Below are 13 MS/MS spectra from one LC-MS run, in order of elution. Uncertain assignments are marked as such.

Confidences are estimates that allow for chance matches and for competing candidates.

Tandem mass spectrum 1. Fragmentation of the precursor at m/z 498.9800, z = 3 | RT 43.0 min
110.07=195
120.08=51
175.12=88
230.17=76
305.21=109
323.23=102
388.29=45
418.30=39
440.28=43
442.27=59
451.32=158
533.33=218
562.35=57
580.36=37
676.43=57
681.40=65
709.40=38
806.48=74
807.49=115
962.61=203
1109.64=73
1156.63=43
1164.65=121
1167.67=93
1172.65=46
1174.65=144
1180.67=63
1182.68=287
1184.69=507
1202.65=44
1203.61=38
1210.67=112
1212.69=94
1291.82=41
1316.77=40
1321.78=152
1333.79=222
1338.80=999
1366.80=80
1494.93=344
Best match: [TMTpro]-LDIQNK[TMTpro]R (60%); else another sequence or form (40%)
Observed mass: 1493.918 Da
Ion assignments:
110.07=195 n/a
120.08=51 n/a
175.12=88 y1
230.17=76 n/a
305.21=109 cleaved tag
323.23=102 n/a
388.29=45 n/a
418.30=39 b1
440.28=43 n/a
442.27=59 n/a
451.32=158 n/a
533.33=218 b2
562.35=57 n/a
580.36=37 n/a
676.43=57 n/a
681.40=65 n/a
709.40=38 n/a
806.48=74 n/a
807.49=115 n/a
962.61=203 y5
1109.64=73 n/a
1156.63=43 n/a
1164.65=121 n/a
1167.67=93 n/a
1172.65=46 n/a
1174.65=144 n/a
1180.67=63 n/a
1182.68=287 n/a
1184.69=507 n/a
1202.65=44 n/a
1203.61=38 n/a
1210.67=112 n/a
1212.69=94 n/a
1291.82=41 n/a
1316.77=40 n/a
1321.78=152 n/a
1333.79=222 n/a
1338.80=999 n/a
1366.80=80 n/a
1494.93=344 p

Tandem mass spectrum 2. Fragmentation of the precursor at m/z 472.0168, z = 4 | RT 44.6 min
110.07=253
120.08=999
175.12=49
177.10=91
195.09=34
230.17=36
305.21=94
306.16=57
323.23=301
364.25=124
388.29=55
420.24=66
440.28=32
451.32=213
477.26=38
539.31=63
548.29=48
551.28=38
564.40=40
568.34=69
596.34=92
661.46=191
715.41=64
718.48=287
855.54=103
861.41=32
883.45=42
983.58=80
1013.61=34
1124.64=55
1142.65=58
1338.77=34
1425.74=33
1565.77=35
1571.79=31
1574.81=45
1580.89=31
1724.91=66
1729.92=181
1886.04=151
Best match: [TMTpro]-FSGFEASHGPIK[TMTpro] (99%)
Intensity explained: 60%
Observed mass: 1884.038 Da
Ion assignments:
110.07=253 immonium H
120.08=999 immonium F
175.12=49 n/a
177.10=91 n/a
195.09=34 HG internal
230.17=36 n/a
305.21=94 cleaved tag
306.16=57 n/a
323.23=301 n/a
364.25=124 n/a
388.29=55 n/a
420.24=66 n/a
440.28=32 n/a
451.32=213 y1
477.26=38 n/a
539.31=63 b2
548.29=48 n/a
551.28=38 n/a
564.40=40 y2
568.34=69 a3
596.34=92 b3
661.46=191 y3
715.41=64 n/a
718.48=287 y4
855.54=103 y5
861.41=32 n/a
883.45=42 n/a
983.58=80 n/a
1013.61=34 y7
1124.64=55 y8-H2O
1142.65=58 y8
1338.77=34 n/a
1425.74=33 n/a
1565.77=35 n/a
1571.79=31 n/a
1574.81=45 n/a
1580.89=31 n/a
1724.91=66 n/a
1729.92=181 n/a
1886.04=151 n/a

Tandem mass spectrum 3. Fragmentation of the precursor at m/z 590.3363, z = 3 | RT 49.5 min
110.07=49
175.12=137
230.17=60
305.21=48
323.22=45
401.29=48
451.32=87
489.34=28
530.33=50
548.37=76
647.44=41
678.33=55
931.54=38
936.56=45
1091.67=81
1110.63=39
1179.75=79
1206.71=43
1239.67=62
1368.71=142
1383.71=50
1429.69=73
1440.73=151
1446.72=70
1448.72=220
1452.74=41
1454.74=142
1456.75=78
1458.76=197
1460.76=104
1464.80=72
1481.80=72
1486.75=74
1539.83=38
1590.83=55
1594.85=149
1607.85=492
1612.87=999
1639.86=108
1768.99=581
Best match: [TMTpro]-EEDK[TMTpro]EELLR (99%)
Intensity explained: 27%
Observed mass: 1767.987 Da
Ion assignments:
110.07=49 n/a
175.12=137 y1
230.17=60 n/a
305.21=48 cleaved tag
323.22=45 n/a
401.29=48 y3
451.32=87 n/a
489.34=28 n/a
530.33=50 y4
548.37=76 n/a
647.44=41 n/a
678.33=55 b3
931.54=38 n/a
936.56=45 n/a
1091.67=81 y6
1110.63=39 b4
1179.75=79 n/a
1206.71=43 y7
1239.67=62 b5
1368.71=142 b6
1383.71=50 n/a
1429.69=73 n/a
1440.73=151 n/a
1446.72=70 n/a
1448.72=220 n/a
1452.74=41 n/a
1454.74=142 n/a
1456.75=78 n/a
1458.76=197 n/a
1460.76=104 n/a
1464.80=72 n/a
1481.80=72 b7
1486.75=74 n/a
1539.83=38 n/a
1590.83=55 n/a
1594.85=149 n/a
1607.85=492 n/a
1612.87=999 n/a
1639.86=108 n/a
1768.99=581 p

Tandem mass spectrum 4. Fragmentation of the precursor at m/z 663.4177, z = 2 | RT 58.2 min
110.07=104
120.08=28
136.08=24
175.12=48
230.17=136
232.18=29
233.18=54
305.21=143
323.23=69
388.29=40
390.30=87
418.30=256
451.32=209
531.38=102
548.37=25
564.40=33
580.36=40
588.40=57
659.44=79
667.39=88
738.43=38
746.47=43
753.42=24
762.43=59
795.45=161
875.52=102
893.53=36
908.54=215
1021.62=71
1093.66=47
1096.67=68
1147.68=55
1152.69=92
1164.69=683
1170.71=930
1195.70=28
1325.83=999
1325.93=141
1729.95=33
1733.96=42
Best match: [TMTpro]-LLGASEK[TMTpro] (99%)
Intensity explained: 47%
Observed mass: 1324.821 Da
Ion assignments:
110.07=104 n/a
120.08=28 n/a
136.08=24 n/a
175.12=48 n/a
230.17=136 n/a
232.18=29 n/a
233.18=54 n/a
305.21=143 cleaved tag
323.23=69 n/a
388.29=40 n/a
390.30=87 a1
418.30=256 b1
451.32=209 y1
531.38=102 b2
548.37=25 n/a
564.40=33 n/a
580.36=40 y2
588.40=57 b3
659.44=79 b4
667.39=88 y3
738.43=38 y4
746.47=43 b5
753.42=24 n/a
762.43=59 n/a
795.45=161 y5
875.52=102 b6
893.53=36 n/a
908.54=215 y6
1021.62=71 n/a
1093.66=47 n/a
1096.67=68 n/a
1147.68=55 n/a
1152.69=92 n/a
1164.69=683 n/a
1170.71=930 n/a
1195.70=28 n/a
1325.83=999 p
1325.93=141 n/a
1729.95=33 n/a
1733.96=42 n/a

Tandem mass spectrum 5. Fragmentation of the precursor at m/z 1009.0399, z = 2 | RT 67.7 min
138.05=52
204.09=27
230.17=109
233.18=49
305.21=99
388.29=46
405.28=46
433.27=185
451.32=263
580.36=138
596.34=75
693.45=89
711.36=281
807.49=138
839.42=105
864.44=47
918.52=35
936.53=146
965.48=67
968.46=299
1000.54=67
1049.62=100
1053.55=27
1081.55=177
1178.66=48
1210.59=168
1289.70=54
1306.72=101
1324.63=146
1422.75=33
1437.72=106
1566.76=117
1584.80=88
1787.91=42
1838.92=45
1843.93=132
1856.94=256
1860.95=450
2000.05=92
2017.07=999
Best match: [TMTpro]-QYDQEIENLEK[TMTpro] (99%)
Intensity explained: 74%
Observed mass: 2016.065 Da
Ion assignments:
138.05=52 n/a
204.09=27 n/a
230.17=109 n/a
233.18=49 n/a
305.21=99 cleaved tag
388.29=46 n/a
405.28=46 a1
433.27=185 b1
451.32=263 y1
580.36=138 y2
596.34=75 b2
693.45=89 y3
711.36=281 b3
807.49=138 y4
839.42=105 b4
864.44=47 n/a
918.52=35 y5-H2O
936.53=146 y5
965.48=67 n/a
968.46=299 b5
1000.54=67 p-NH3(2+)
1049.62=100 y6
1053.55=27 a6
1081.55=177 b6
1178.66=48 y7
1210.59=168 b7
1289.70=54 y8-NH3
1306.72=101 y8
1324.63=146 b8
1422.75=33 n/a
1437.72=106 b9
1566.76=117 b10
1584.80=88 y10
1787.91=42 n/a
1838.92=45 n/a
1843.93=132 n/a
1856.94=256 n/a
1860.95=450 n/a
2000.05=92 n/a
2017.07=999 p

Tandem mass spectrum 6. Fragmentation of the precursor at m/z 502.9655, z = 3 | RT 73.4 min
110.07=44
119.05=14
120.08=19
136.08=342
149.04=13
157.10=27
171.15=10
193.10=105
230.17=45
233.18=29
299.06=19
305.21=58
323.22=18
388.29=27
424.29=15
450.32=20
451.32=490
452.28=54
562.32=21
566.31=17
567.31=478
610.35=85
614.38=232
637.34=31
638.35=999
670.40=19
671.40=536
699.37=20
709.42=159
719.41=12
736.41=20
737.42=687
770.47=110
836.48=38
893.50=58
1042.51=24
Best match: [TMTpro]-FDAVVGYK[TMTpro] (99%)
Intensity explained: 90%
Observed mass: 1505.875 Da
Ion assignments:
110.07=44 n/a
119.05=14 n/a
120.08=19 immonium F
136.08=342 immonium Y
149.04=13 n/a
157.10=27 VG internal
171.15=10 n/a
193.10=105 n/a
230.17=45 n/a
233.18=29 n/a
299.06=19 n/a
305.21=58 cleaved tag
323.22=18 n/a
388.29=27 n/a
424.29=15 a1
450.32=20 n/a
451.32=490 y1
452.28=54 b1
562.32=21 n/a
566.31=17 n/a
567.31=478 b2
610.35=85 a3
614.38=232 y2
637.34=31 n/a
638.35=999 b3
670.40=19 n/a
671.40=536 y3
699.37=20 n/a
709.42=159 a4
719.41=12 b4-H2O
736.41=20 n/a
737.42=687 b4
770.47=110 y4
836.48=38 b5
893.50=58 b6
1042.51=24 n/a

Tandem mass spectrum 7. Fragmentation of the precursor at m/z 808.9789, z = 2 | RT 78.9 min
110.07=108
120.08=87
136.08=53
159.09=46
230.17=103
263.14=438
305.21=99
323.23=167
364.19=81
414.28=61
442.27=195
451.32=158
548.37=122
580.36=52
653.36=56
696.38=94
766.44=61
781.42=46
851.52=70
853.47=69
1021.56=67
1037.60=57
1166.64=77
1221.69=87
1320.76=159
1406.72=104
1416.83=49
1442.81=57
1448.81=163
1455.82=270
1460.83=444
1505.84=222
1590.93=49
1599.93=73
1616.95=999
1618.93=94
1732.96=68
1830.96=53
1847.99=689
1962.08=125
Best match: [TMTpro]-SFNLSALEK[TMTpro] (90%)
Intensity explained: 29%
Observed mass: 1615.943 Da
Ion assignments:
110.07=108 n/a
120.08=87 immonium F
136.08=53 n/a
159.09=46 n/a
230.17=103 n/a
263.14=438 n/a
305.21=99 cleaved tag
323.23=167 n/a
364.19=81 n/a
414.28=61 n/a
442.27=195 n/a
451.32=158 y1
548.37=122 n/a
580.36=52 y2
653.36=56 b3
696.38=94 n/a
766.44=61 b4
781.42=46 n/a
851.52=70 y5
853.47=69 b5
1021.56=67 n/a
1037.60=57 b7
1166.64=77 b8
1221.69=87 n/a
1320.76=159 n/a
1406.72=104 n/a
1416.83=49 n/a
1442.81=57 n/a
1448.81=163 n/a
1455.82=270 n/a
1460.83=444 n/a
1505.84=222 n/a
1590.93=49 n/a
1599.93=73 n/a
1616.95=999 p
1618.93=94 n/a
1732.96=68 n/a
1830.96=53 n/a
1847.99=689 n/a
1962.08=125 n/a

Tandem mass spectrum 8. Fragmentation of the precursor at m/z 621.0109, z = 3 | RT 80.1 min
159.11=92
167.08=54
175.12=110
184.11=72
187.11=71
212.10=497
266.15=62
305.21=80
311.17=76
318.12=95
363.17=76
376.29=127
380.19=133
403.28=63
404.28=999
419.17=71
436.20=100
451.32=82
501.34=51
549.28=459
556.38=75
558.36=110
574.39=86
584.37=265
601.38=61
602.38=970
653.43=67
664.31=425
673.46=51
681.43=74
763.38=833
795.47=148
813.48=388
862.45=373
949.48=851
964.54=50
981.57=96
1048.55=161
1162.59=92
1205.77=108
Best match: [TMTpro]-VPTPNVSVVDLTC[Carbamidomethyl]R (99%)
Intensity explained: 89%
Observed mass: 1860.011 Da
Ion assignments:
159.11=92 VS-CO internal
167.08=54 n/a
175.12=110 y1
184.11=72 PN-CO internal
187.11=71 VS internal
212.10=497 PN internal
266.15=62 n/a
305.21=80 cleaved tag
311.17=76 PNV internal
318.12=95 y2-NH3
363.17=76 n/a
376.29=127 a1
380.19=133 n/a
403.28=63 n/a
404.28=999 b1
419.17=71 y3-NH3
436.20=100 y3
451.32=82 n/a
501.34=51 b2
549.28=459 y4
556.38=75 n/a
558.36=110 n/a
574.39=86 a3
584.37=265 b3-H2O
601.38=61 n/a
602.38=970 b3
653.43=67 n/a
664.31=425 y5
673.46=51 n/a
681.43=74 b4-H2O
763.38=833 y6
795.47=148 b5-H2O
813.48=388 b5
862.45=373 y7
949.48=851 y8
964.54=50 n/a
981.57=96 b7-H2O
1048.55=161 y9
1162.59=92 y10
1205.77=108 n/a

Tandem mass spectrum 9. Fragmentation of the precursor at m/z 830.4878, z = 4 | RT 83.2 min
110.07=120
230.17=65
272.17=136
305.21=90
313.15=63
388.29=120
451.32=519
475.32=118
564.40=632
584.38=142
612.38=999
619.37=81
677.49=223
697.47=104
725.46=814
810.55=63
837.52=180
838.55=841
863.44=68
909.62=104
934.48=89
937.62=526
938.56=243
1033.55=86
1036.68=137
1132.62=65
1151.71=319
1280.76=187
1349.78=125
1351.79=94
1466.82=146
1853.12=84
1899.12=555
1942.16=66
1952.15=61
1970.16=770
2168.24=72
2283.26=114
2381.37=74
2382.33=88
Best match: [TMTpro]-LGHILVVDEADK[TMTpro]APTNVTC[Carbamidomethyl]ILK[TMTpro] (99%)
Intensity explained: 93%
Observed mass: 3317.922 Da
Ion assignments:
110.07=120 immonium H
230.17=65 n/a
272.17=136 n/a
305.21=90 cleaved tag
313.15=63 PTN internal
388.29=120 n/a
451.32=519 y1
475.32=118 b2
564.40=632 y2
584.38=142 a3
612.38=999 b3
619.37=81 ADK[TMTpro] internal
677.49=223 y3
697.47=104 a4
725.46=814 b4
810.55=63 a5
837.52=180 y4
838.55=841 b5
863.44=68 n/a
909.62=104 a6
934.48=89 n/a
937.62=526 b6
938.56=243 y5
1033.55=86 n/a
1036.68=137 b7
1132.62=65 n/a
1151.71=319 b8
1280.76=187 b9
1349.78=125 y9
1351.79=94 b10
1466.82=146 b11
1853.12=84 y11
1899.12=555 b12
1942.16=66 a13
1952.15=61 b13-H2O
1970.16=770 b13
2168.24=72 b15
2283.26=114 y15
2381.37=74 b17
2382.33=88 y16

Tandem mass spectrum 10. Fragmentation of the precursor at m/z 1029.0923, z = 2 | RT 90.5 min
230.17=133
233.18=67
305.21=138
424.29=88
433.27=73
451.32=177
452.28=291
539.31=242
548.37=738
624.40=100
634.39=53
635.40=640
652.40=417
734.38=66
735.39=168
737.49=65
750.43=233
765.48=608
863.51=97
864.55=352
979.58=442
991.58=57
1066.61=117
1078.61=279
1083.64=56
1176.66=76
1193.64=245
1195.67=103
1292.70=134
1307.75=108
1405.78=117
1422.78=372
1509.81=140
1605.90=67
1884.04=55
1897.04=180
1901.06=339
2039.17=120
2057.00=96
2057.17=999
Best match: [TMTpro]-FSLLVDSQLDSPK[TMTpro] (99%)
Intensity explained: 84%
Observed mass: 2056.170 Da
Ion assignments:
230.17=133 n/a
233.18=67 n/a
305.21=138 cleaved tag
424.29=88 a1
433.27=73 n/a
451.32=177 y1
452.28=291 b1
539.31=242 b2
548.37=738 y2
624.40=100 a3
634.39=53 b3-H2O
635.40=640 y3
652.40=417 b3
734.38=66 n/a
735.39=168 n/a
737.49=65 a4
750.43=233 y4
765.48=608 b4
863.51=97 y5
864.55=352 b5
979.58=442 b6
991.58=57 y6
1066.61=117 b7
1078.61=279 y7
1083.64=56 n/a
1176.66=76 b8-H2O
1193.64=245 y8
1195.67=103 n/a
1292.70=134 y9
1307.75=108 b9
1405.78=117 y10
1422.78=372 b10
1509.81=140 b11
1605.90=67 y12
1884.04=55 n/a
1897.04=180 n/a
1901.06=339 n/a
2039.17=120 n/a
2057.00=96 n/a
2057.17=999 p

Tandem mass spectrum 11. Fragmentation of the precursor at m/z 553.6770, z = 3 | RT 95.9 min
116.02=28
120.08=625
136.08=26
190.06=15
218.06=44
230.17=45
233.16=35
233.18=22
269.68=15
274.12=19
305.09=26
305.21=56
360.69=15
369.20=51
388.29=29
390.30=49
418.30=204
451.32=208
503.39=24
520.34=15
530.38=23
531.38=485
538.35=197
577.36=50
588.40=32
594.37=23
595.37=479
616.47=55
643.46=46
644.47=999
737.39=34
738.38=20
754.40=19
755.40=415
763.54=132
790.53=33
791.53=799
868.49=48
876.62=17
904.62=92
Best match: [TMTpro]-LLLFIC[Carbamidomethyl]GSK[TMTpro] (99%)
Intensity explained: 93%
Observed mass: 1658.009 Da
Ion assignments:
116.02=28 n/a
120.08=625 immonium F
136.08=26 n/a
190.06=15 C[Carbamidomethyl]G-CO internal
218.06=44 C[Carbamidomethyl]G internal
230.17=45 n/a
233.16=35 n/a
233.18=22 n/a
269.68=15 y2(2+)
274.12=19 IC[Carbamidomethyl] internal
305.09=26 C[Carbamidomethyl]GS internal
305.21=56 cleaved tag
360.69=15 n/a
369.20=51 y4-H2O(2+)
388.29=29 n/a
390.30=49 a1
418.30=204 b1
451.32=208 y1
503.39=24 a2
520.34=15 y2-H2O
530.38=23 n/a
531.38=485 b2
538.35=197 y2
577.36=50 y3-H2O
588.40=32 n/a
594.37=23 n/a
595.37=479 y3
616.47=55 a3
643.46=46 n/a
644.47=999 b3
737.39=34 y4-H2O
738.38=20 y4-NH3
754.40=19 n/a
755.40=415 y4
763.54=132 a4
790.53=33 n/a
791.53=799 b4
868.49=48 y5
876.62=17 a5
904.62=92 b5

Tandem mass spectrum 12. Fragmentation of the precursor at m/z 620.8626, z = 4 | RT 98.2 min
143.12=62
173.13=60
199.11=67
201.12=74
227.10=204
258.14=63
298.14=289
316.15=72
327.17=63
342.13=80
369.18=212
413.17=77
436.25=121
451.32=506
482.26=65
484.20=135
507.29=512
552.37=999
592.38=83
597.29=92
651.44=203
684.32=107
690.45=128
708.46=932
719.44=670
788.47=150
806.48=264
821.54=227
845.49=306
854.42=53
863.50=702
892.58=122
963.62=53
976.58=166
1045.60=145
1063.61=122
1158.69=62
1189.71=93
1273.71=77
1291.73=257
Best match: [TMTpro]-MALVSGISLDPEAAIGVTK[TMTpro] (99%)
Intensity explained: 94%
Observed mass: 2479.421 Da
Ion assignments:
143.12=62 n/a
173.13=60 IS-CO internal
199.11=67 PE-CO internal
201.12=74 IS internal
227.10=204 PE internal
258.14=63 SGI internal
298.14=289 PEA internal
316.15=72 SLD internal
327.17=63 n/a
342.13=80 DPE internal
369.18=212 PEAA internal
413.17=77 DPEA internal
436.25=121 b1
451.32=506 y1
482.26=65 PEAAI internal
484.20=135 n/a
507.29=512 b2
552.37=999 y2
592.38=83 a3
597.29=92 n/a
651.44=203 y3
684.32=107 n/a
690.45=128 y4-H2O
708.46=932 y4
719.44=670 b4
788.47=150 b5-H2O
806.48=264 b5
821.54=227 y5
845.49=306 b6-H2O
854.42=53 n/a
863.50=702 b6
892.58=122 y6
963.62=53 y7
976.58=166 b7
1045.60=145 b8-H2O
1063.61=122 b8
1158.69=62 b9-H2O
1189.71=93 y9
1273.71=77 b10-H2O
1291.73=257 b10

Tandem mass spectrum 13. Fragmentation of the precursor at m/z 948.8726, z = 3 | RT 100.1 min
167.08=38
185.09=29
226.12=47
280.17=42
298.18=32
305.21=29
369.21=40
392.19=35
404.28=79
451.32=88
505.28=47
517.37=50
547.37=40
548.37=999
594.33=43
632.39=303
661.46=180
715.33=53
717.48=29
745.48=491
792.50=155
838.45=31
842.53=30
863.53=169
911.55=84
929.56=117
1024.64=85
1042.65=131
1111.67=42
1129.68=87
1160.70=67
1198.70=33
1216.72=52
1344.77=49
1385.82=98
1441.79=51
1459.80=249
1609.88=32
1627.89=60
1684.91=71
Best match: [TMTpro]-VLDLPSLSSQDPAGPSLAMLPK[TMTpro] (99%)
Intensity explained: 94%
Observed mass: 2843.596 Da
Ion assignments:
167.08=38 PS-H2O internal
185.09=29 PS internal
226.12=47 PAG internal
280.17=42 LPS-H2O internal
298.18=32 LPS internal
305.21=29 cleaved tag
369.21=40 PSLA internal
392.19=35 n/a
404.28=79 b1
451.32=88 y1
505.28=47 n/a
517.37=50 b2
547.37=40 n/a
548.37=999 y2
594.33=43 n/a
632.39=303 b3
661.46=180 y3
715.33=53 n/a
717.48=29 a4
745.48=491 b4
792.50=155 y4
838.45=31 n/a
842.53=30 b5
863.53=169 y5
911.55=84 b6-H2O
929.56=117 b6
1024.64=85 b7-H2O
1042.65=131 b7
1111.67=42 b8-H2O
1129.68=87 b8
1160.70=67 y8
1198.70=33 b9-H2O
1216.72=52 b9
1344.77=49 b10
1385.82=98 y11
1441.79=51 b11-H2O
1459.80=249 b11
1609.88=32 b13-H2O
1627.89=60 b13
1684.91=71 b14

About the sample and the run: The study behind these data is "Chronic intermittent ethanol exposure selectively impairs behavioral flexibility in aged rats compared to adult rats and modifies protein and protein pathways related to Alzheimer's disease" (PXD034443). Taxon: Rattus norvegicus. Sample details: material: hippocampus; time: young adult (8 weeks old at start); tmt mix: ethanol gavage and water gavage rats; fraction: 12. The digesting enzyme was trypsin. Acquired on Q Exactive HF.